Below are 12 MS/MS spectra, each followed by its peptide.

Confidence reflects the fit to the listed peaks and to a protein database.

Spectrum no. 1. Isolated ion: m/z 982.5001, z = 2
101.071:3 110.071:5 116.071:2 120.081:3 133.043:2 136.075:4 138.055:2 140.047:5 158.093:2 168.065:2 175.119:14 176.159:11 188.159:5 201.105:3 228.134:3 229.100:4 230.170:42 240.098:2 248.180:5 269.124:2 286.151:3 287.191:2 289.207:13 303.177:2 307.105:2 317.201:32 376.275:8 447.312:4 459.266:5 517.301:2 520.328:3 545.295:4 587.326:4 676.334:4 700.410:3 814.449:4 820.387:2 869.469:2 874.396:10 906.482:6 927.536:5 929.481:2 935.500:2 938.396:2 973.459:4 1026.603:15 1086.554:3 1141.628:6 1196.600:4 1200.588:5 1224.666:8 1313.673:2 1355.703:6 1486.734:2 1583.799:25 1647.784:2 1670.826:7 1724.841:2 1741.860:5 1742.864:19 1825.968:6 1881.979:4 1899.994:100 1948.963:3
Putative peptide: [TMT6plex]-SPMMM[Oxidation]DVLNIQGVQR (98%)
Explained peaks: {"230.17": "whole tag", "317.20": "b1+", "1583.80": "y14-CH4SO+", "1026.60": "y9+", "175.12": "y1+", "289.21": "a1+", "874.40": "b6-CH4SO+", "1224.67": "y11-CH4SO+", "1355.70": "y12-CH4SO+", "1141.63": "y10+", "927.54": "y8+", "459.27": "y4+", "1200.59": "b9-CH4SO+", "545.30": "b3+", "676.33": "b4+", "814.45": "y7+", "587.33": "y5+", "286.15": "y2-NH3+", "101.07": "imm. Q", "700.41": "y6+", "1086.55": "b8-CH4SO+", "1647.78": "y14+", "158.09": "y1-NH3+", "303.18": "y2+", "938.40": "b6+", "1313.67": "b10-CH4SO+", "517.30": "a3+"}

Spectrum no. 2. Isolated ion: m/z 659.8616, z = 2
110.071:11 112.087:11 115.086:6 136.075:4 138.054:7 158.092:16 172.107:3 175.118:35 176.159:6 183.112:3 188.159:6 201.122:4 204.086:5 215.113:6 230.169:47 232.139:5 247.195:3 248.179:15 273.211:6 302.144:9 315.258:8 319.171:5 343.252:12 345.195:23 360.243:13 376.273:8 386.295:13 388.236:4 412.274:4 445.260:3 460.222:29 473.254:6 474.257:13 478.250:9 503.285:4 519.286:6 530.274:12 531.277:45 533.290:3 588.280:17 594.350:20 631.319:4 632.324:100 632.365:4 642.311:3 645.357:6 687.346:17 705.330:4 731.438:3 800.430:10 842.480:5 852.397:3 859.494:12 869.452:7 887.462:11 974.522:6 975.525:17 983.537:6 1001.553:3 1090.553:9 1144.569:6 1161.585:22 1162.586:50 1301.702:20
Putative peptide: [TMT6plex]-DDQVLSISGR (99%)
Explained peaks: {"230.17": "whole tag", "175.12": "y1+", "460.22": "b2+", "345.20": "b1+", "687.35": "b4+", "588.28": "b3+", "158.09": "y1-NH3+", "859.49": "y8+", "887.46": "b6+", "112.09": "imm. R-NH3", "800.43": "b5+", "302.14": "y3-NH3+", "869.45": "b6-H2O+", "974.52": "y9+", "215.11": "y2-NH3+", "519.29": "y5+", "232.14": "y2+", "319.17": "y3+", "632.37": "y6+", "731.44": "y7+"}

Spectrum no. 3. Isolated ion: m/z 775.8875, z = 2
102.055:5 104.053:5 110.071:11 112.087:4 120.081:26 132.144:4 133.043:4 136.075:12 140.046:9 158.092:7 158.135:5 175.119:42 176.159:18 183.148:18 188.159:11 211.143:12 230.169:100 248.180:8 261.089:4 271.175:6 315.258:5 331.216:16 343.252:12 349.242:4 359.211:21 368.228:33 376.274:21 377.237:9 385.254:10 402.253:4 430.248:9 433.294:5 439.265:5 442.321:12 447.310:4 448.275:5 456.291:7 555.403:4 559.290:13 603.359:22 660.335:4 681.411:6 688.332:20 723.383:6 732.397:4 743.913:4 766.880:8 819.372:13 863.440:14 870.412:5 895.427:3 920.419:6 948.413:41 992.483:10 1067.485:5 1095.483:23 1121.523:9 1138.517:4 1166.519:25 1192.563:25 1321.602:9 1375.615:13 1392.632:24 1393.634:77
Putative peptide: [TMT6plex]-EAEEMEFAPIR (99%)
Explained peaks: {"230.17": "whole tag", "175.12": "y1+", "948.41": "b6+", "368.23": "y3-NH3+", "120.08": "imm. F", "1192.56": "y10+", "1166.52": "b8+", "1095.48": "b7+", "603.36": "y5+", "359.21": "b1+", "688.33": "b4+", "183.15": "internal PI-CO", "331.22": "a1+", "863.44": "y7+", "819.37": "b5+", "559.29": "b3+", "211.14": "internal PI", "385.25": "y3+", "992.48": "y8+", "430.25": "b2+", "1121.52": "y9+", "766.88": "parent-H2O++", "456.29": "y4+", "158.09": "y1-NH3+", "920.42": "a6+", "271.18": "y2-NH3+", "439.27": "y4-NH3+", "104.05": "imm. M", "1067.49": "a7+", "102.06": "imm. E", "402.25": "a2+", "660.34": "a4+", "732.40": "y6+", "1138.52": "a8+", "112.09": "imm. R-NH3", "261.09": "internal EM"}

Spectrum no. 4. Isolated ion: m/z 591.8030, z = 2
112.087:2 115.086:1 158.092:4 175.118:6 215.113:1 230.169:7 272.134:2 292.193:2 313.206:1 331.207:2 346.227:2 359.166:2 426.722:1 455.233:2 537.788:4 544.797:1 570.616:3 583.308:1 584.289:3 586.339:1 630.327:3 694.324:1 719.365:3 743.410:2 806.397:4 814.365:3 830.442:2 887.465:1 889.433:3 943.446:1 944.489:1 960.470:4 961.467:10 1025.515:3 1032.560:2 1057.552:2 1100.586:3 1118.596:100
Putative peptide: [TMT6plex]-M[Oxidation]SETLSGGR (90%)
Explained peaks: {"230.17": "whole tag", "175.12": "y1+", "806.40": "y8+", "158.09": "y1-NH3+", "719.37": "y7+", "630.33": "b4-CH4SO+", "743.41": "b5-CH4SO+", "112.09": "imm. R-NH3", "272.13": "y3-NH3+", "359.17": "y4-NH3+", "830.44": "b6-CH4SO+", "215.11": "y2-NH3+", "694.32": "b4+", "944.49": "b8-CH4SO+", "887.47": "b7-CH4SO+"}

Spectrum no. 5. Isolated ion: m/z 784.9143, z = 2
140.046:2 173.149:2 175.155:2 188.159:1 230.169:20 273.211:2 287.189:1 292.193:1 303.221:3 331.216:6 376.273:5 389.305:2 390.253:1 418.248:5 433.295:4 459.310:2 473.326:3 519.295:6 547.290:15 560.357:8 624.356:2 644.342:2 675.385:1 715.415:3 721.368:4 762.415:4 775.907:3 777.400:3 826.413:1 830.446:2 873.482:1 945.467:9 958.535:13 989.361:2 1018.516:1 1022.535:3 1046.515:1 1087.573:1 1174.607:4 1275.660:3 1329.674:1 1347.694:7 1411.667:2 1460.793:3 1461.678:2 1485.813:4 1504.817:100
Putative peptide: [TMT6plex]-TSEPVSDTM[Oxidation]K[TMT6plex] (99%)
Explained peaks: {"230.17": "whole tag", "547.29": "b3+", "958.54": "y7-CH4SO+", "945.47": "b7+", "560.36": "y3-CH4SO+", "331.22": "b1+", "519.30": "a3+", "376.27": "y1+", "418.25": "b2+", "721.37": "y4-H2O+", "1174.61": "y9-CH4SO+", "762.42": "y5-CH4SO+", "1022.54": "y7+", "775.91": "parent-H2O++", "303.22": "a1+", "624.36": "y3+", "459.31": "y2-CH4SO+", "644.34": "b4+", "830.45": "b6+", "1046.52": "b8+", "390.25": "a2+", "675.39": "y4-CH4SO+", "1087.57": "y8-CH4SO+", "1018.52": "a8+", "826.41": "y5+"}

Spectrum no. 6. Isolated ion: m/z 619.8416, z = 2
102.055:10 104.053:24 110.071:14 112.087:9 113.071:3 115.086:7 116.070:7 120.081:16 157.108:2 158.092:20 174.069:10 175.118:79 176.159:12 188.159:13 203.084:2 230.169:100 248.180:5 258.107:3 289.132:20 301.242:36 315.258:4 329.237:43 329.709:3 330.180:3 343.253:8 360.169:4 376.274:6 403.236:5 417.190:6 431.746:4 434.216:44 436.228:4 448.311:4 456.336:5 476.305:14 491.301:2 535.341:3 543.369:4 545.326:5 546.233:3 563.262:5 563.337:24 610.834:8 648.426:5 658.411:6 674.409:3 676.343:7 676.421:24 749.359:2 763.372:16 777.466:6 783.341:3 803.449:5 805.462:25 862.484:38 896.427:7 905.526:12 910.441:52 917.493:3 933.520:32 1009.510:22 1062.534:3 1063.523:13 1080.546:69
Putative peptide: [TMT6plex]-LISMENFR (99%)
Explained peaks: {"230.17": "whole tag", "175.12": "y1+", "104.05": "imm. M", "158.09": "y1-NH3+", "120.08": "imm. F", "102.06": "imm. E", "112.09": "imm. R-NH3", "610.83": "parent-H2O++", "343.25": "b1+", "896.43": "y7+", "803.45": "b5+", "456.34": "b2+", "315.26": "a1+", "543.37": "b3+", "436.23": "y3+", "917.49": "b6+", "783.34": "y6+", "674.41": "b4+", "157.11": "y1-H2O+"}

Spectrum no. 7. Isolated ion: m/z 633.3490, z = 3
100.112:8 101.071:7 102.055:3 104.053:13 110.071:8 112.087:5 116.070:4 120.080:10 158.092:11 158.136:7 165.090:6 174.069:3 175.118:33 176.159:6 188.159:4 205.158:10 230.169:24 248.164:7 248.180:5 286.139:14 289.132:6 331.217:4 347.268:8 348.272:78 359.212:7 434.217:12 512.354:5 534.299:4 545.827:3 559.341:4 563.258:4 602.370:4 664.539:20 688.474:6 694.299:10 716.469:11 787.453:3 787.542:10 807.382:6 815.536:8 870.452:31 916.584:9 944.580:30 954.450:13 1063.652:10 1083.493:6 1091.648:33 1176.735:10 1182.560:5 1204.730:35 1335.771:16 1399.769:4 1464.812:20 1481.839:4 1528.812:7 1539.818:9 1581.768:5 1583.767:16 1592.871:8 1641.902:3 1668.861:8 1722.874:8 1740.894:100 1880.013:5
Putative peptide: [TMT6plex]-EK[TMT6plex]VEFIMEQMR (99%)
Explained peaks: {"1204.73": "b6+", "1091.65": "b5+", "175.12": "y1+", "944.58": "b4+", "230.17": "whole tag", "1464.81": "b8+", "1335.77": "b7+", "104.05": "imm. M", "954.45": "y7+", "434.22": "y3+", "716.47": "b2+", "158.09": "y1-NH3+", "1063.65": "a5+", "1176.74": "a6+", "787.54": "a3+", "694.30": "y5+", "120.08": "imm. F", "916.58": "a4+", "1539.82": "y10+", "1592.87": "b9+", "815.54": "b3+", "359.21": "b1+", "101.07": "imm. Q", "1083.49": "y8+", "807.38": "y6+", "289.13": "y2-NH3+", "688.47": "a2+", "1182.56": "y9+", "112.09": "imm. R-NH3", "563.26": "y4+", "331.22": "a1+", "102.06": "imm. E"}

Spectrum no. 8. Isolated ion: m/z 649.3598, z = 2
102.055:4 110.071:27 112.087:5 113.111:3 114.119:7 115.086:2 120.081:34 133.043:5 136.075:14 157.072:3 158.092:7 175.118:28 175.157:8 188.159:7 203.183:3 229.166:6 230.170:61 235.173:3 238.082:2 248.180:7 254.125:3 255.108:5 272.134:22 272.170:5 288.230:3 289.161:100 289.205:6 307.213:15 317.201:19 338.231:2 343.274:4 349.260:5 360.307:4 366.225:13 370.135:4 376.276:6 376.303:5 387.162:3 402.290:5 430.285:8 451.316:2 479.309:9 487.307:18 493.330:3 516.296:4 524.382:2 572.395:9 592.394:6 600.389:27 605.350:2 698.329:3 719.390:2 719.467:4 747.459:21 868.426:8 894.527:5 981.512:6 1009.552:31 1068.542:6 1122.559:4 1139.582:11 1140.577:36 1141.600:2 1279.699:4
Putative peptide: [TMT6plex]-SLGLFFDNR (99%)
Explained peaks: {"289.16": "y2+", "230.17": "whole tag", "120.08": "imm. F", "1009.55": "b7+", "175.12": "y1+", "600.39": "b4+", "272.13": "y2-NH3+", "747.46": "b5+", "317.20": "b1+", "487.31": "b3+", "572.40": "a4+", "868.43": "y7+", "430.29": "b2+", "158.09": "y1-NH3+", "981.51": "y8+", "289.21": "a1+", "402.29": "a2+", "112.09": "imm. R-NH3", "894.53": "b6+", "719.47": "a5+", "387.16": "y3-NH3+", "698.33": "y5+"}

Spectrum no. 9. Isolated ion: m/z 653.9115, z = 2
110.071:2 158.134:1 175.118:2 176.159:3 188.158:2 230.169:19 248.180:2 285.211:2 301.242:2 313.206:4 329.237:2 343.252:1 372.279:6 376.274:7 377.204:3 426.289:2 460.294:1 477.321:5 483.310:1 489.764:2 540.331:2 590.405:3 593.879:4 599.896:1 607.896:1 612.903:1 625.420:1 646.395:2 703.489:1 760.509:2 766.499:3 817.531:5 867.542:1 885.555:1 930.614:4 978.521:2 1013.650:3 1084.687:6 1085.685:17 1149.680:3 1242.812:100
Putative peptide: [TMT6plex]-M[Oxidation]IGGIITK[TMT6plex] (90%)
Explained peaks: {"230.17": "whole tag", "376.27": "y1+", "817.53": "y6+", "477.32": "y2+", "930.61": "y7+", "590.41": "y3+", "766.50": "b6-CH4SO+", "377.20": "b1+", "426.29": "b2-CH4SO+", "540.33": "b4-CH4SO+", "760.51": "y5+", "460.29": "y2-NH3+", "483.31": "b3-CH4SO+", "867.54": "b7-CH4SO+", "703.49": "y4+"}

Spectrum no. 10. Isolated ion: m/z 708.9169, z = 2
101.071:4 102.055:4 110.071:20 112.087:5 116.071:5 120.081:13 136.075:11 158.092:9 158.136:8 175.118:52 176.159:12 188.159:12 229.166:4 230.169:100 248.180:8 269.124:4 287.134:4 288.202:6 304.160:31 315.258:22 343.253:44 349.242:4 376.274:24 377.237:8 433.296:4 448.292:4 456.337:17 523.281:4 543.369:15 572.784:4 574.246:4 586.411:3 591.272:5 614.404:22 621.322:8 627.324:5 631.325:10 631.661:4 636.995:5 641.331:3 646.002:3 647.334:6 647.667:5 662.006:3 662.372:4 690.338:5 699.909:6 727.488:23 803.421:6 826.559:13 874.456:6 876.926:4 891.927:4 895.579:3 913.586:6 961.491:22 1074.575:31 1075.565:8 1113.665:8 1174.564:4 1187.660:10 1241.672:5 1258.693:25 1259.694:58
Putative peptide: [TMT6plex]-LLSAIVSAEER (99%)
Explained peaks: {"230.17": "whole tag", "175.12": "y1+", "343.25": "b1+", "1074.58": "y10+", "304.16": "y2+", "727.49": "b5+", "961.49": "y9+", "614.40": "b4+", "315.26": "a1+", "456.34": "b2+", "543.37": "b3+", "826.56": "b6+", "158.09": "y1-NH3+", "1113.67": "b9+", "699.91": "parent-H2O++", "803.42": "y7+", "913.59": "b7+", "874.46": "y8+", "112.09": "imm. R-NH3", "690.34": "y6+", "591.27": "y5+", "102.06": "imm. E", "287.13": "y2-NH3+", "574.25": "y5-NH3+", "586.41": "a4+", "895.58": "b7-H2O+"}

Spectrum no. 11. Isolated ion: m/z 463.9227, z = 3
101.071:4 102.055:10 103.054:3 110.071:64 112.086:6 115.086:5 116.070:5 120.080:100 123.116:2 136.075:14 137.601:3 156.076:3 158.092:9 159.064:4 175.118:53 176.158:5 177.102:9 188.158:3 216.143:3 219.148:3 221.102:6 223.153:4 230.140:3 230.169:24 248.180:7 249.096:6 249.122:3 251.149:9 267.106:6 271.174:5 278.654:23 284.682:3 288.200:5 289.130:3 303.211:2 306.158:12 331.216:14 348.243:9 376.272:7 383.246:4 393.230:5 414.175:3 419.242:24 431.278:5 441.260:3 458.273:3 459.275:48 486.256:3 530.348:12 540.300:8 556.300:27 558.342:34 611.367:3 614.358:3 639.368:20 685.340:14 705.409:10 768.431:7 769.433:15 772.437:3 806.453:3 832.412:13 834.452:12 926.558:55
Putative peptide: [TMT6plex]-TQVFEHLMR (99%)
Explained peaks: {"120.08": "imm. F", "110.07": "imm. H", "175.12": "y1+", "459.28": "b2+", "558.34": "b3+", "556.30": "y4+", "419.24": "y3+", "230.17": "whole tag", "278.65": "y4++", "685.34": "y5+", "331.22": "b1+", "832.41": "y6+", "530.35": "a3+", "834.45": "b5+", "306.16": "y2+", "705.41": "b4+", "102.06": "imm. E", "158.09": "y1-NH3+", "251.15": "internal HL", "267.11": "internal EH", "112.09": "imm. R-NH3", "249.10": "internal EH-H2O", "431.28": "a2+", "223.15": "internal HL-CO", "101.07": "imm. Q", "806.45": "a5+", "289.13": "y2-NH3+", "441.26": "b2-H2O+", "486.26": "b6++", "414.18": "internal FEH"}

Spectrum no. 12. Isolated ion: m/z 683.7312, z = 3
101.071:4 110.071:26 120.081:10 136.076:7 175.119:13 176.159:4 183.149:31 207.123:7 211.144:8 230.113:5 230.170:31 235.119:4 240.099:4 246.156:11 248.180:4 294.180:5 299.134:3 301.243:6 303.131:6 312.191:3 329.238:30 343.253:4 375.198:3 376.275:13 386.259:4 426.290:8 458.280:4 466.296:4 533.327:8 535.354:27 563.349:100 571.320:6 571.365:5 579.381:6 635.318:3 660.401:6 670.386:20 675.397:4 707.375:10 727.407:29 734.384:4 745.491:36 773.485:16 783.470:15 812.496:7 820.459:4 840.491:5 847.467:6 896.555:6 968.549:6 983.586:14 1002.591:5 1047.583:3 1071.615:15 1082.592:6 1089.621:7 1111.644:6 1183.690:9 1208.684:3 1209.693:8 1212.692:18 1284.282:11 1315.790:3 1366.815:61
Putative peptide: [TMT6plex]-VPHPITQSILVIM[Oxidation]EAR (99%)
Explained peaks: {"563.35": "b3+", "745.49": "a5+", "230.17": "whole tag", "329.24": "b1+", "535.35": "a3+", "110.07": "imm. H", "670.39": "y6-CH4SO+", "1212.69": "y11-CH4SO+", "773.49": "b5+", "783.47": "y7-CH4SO+", "1071.62": "b8-H2O+", "983.59": "y9-CH4SO+", "175.12": "y1+", "246.16": "y2+", "426.29": "b2+", "1089.62": "b8+", "896.56": "y8-CH4SO+", "1111.64": "y10-CH4SO+", "847.47": "y7+", "301.24": "a1+", "660.40": "b4+", "571.32": "y5-CH4SO+", "294.18": "internal PIT-H2O", "1002.59": "b7+", "101.07": "imm. Q", "734.38": "y6+", "1315.79": "b10+", "375.20": "y3+", "1047.58": "y9+", "312.19": "internal PIT", "635.32": "y5+"}

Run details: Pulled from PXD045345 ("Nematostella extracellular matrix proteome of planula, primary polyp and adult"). Source organism: Nematostella vectensis. The protein sample was treated with trypsin for digestion. The experiment used Q Exactive as its mass spectrometer.